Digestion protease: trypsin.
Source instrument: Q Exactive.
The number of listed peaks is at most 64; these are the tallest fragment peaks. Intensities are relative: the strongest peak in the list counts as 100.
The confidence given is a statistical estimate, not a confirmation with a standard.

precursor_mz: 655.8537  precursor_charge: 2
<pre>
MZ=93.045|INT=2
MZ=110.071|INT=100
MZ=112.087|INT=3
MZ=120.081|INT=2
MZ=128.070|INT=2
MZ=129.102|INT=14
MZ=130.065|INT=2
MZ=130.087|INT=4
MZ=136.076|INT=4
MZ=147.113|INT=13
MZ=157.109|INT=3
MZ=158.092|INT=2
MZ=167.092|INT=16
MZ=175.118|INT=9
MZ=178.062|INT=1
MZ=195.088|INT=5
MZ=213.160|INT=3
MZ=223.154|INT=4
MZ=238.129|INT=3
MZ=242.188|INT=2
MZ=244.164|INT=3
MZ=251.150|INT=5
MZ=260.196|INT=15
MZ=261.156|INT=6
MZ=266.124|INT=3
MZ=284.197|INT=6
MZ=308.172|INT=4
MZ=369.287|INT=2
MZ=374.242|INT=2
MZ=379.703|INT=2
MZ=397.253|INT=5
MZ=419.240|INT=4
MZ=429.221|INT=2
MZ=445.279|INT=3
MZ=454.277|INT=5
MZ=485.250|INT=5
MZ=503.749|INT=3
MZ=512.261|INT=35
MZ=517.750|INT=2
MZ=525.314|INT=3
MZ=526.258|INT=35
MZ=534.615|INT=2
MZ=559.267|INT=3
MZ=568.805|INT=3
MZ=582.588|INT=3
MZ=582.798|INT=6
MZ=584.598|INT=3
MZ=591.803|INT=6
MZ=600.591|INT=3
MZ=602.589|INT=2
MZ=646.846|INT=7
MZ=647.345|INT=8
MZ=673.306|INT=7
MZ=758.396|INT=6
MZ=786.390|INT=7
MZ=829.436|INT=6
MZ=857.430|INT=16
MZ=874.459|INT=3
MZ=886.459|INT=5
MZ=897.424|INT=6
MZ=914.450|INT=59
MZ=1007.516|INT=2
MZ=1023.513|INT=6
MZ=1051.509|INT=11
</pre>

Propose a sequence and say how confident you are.
1) RLC(+57.02)ENIAGHLK, 99%

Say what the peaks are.
* 110.071 = Imm-H
* 112.087 = Imm-R-NH3
* 129.102 = y1-H2O
* 130.087 = y1-NH3
* 147.113 = y1
* 167.092 = internal GH-CO
* 195.088 = internal GH
* 223.154 = internal HL-CO
* 242.188 = y2-H2O
* 251.150 = internal HL
* 260.196 = y2
* 266.124 = internal AGH
* 308.172 = internal GHL
* 397.253 = y3
* 429.221 = b7++
* 454.277 = y4
* 512.261 = y9-H2O++
* 517.750 = b9-NH3++
* 525.314 = y5
* 526.258 = b9++
* 559.267 = b4
* 582.798 = b10++
* 646.846 = p-H2O++
* 647.345 = p-NH3++
* 673.306 = b5
* 758.396 = a6
* 786.390 = b6
* 829.436 = a7
* 857.430 = b7
* 886.459 = a8
* 897.424 = b8-NH3
* 914.450 = b8
* 1023.513 = a9
* 1051.509 = b9

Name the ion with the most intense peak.
m/z: 110.071 | Ion: Imm-H | Description: the immonium ion of histidine

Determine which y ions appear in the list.
y1, y2, y3, y4 and y5.

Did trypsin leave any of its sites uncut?
1 found, after R1.